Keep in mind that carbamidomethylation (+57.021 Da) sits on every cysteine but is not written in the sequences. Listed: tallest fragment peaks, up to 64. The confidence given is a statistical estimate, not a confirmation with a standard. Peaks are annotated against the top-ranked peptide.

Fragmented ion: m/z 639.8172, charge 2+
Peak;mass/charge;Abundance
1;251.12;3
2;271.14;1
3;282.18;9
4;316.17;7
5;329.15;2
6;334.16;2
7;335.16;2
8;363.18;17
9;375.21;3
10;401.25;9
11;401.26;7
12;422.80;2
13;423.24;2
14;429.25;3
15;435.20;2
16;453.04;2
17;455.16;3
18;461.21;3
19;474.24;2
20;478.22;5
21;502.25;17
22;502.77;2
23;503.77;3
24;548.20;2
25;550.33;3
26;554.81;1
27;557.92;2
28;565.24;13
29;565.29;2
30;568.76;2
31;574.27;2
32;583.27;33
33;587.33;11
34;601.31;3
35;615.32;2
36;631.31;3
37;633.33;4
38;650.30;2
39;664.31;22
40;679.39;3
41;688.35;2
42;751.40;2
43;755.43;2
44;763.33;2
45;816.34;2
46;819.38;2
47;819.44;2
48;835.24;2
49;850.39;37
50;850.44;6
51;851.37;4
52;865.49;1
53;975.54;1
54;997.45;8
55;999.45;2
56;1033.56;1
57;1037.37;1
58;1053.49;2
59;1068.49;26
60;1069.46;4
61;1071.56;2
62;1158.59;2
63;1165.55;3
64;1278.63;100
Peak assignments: 363.18: y3 +GMR, 478.22: y4 +D, 565.24: y5 +S, 664.31: y6 +V, 850.39: y7 +W, 997.45: y8 +F, 1068.49: y9 +A, 1165.55: y10 +P, 583.27: y10^2, 282.18: b3 +LPA, 429.25: b4 +F, 615.32: b5 +W, 548.20: y5-NH3, 574.27: y10-H2O^2, 401.25: a4, 587.33: a5, 631.31: precursor-NH3^2, 1278.63: precursor, 316.17: internal PAF, 334.16: internal FW, 502.25: internal PAFW, 601.31: internal PAFWV, 688.35: internal PAFWVS
Sequence: LPAFWVSDGMR 0.99
Chemical formula: C59H87N15O15S | Monoisotopic mass: 1277.6227 Da | Mass error: -2.2 ppm | Explained intensity: 77% | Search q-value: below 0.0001 | From protein: Xanthine and CO dehydrogenases maturation factor, XdhC/CoxF family (CCNA_03692, A0A0H3CE19) | Residues: 168-178 | Observed mass: 1277.620 Da

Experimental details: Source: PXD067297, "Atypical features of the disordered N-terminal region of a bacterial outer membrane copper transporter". Sampled organism(s): Caulobacter vibrioides NA1000. Conditions of this sample: strain: NA1000; medium: PYE. Digested with trypsin. MS instrument: timsTOF Pro.